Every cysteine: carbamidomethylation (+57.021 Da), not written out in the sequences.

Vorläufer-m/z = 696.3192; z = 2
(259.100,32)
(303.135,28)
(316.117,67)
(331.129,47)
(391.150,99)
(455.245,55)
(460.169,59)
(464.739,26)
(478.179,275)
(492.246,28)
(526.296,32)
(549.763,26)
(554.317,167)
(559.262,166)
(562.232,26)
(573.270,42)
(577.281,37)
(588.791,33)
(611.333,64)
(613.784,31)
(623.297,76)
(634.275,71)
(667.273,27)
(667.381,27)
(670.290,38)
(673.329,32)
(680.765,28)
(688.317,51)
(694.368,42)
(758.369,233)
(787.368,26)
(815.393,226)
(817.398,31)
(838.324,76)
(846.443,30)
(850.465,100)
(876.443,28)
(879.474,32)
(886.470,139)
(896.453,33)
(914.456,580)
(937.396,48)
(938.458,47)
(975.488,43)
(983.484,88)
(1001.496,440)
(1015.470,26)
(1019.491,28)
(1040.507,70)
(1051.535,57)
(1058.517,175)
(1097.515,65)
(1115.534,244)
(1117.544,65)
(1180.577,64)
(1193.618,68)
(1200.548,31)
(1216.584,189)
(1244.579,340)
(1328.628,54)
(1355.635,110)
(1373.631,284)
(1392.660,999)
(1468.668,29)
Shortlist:
  GIHFVGM[Oxidation]GVSGGEE: 0.99
Modified residues: oxidation on M7
Molecular formula: C59H90N16O21S
Calculated mass: 1390.6187 Da
Share of listed intensity explained: 61%
Cleavages seen: 10 of 13
Specificity: one end was not made by the enzyme
Residues the ladder does not order: G1-F4
Fragment assignments: 391.15 is y4, 478.18 is y5, 634.28 is y7, 838.32 is y9, 937.40 is y10, 455.25 is b4, 554.32 is b5, 611.33 is b6, 758.37 is b7, 815.39 is b8, 914.46 is b9, 1001.50 is b10, 1058.52 is b11, 1115.53 is b12, 1244.58 is b13, 316.12 is y3-H2O, 460.17 is y5-H2O, 694.37 is b7-CH4SO, 850.47 is b9-CH4SO, 896.45 is b9-H2O, 983.48 is b10-H2O, 492.25 is b10-H2O(2+), 1040.51 is b11-H2O, 1051.54 is b12-CH4SO, 1097.52 is b12-H2O, 1180.58 is b13-CH4SO, 613.78 is b13-H2O(2+), 886.47 is a9, 1216.58 is a13, 331.13 is int. SGGE

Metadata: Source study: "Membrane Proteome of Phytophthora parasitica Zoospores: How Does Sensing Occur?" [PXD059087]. The sample derives from Phytophthora nicotianae. The digestion used trypsin. Instrument of acquisition: timsTOF Pro.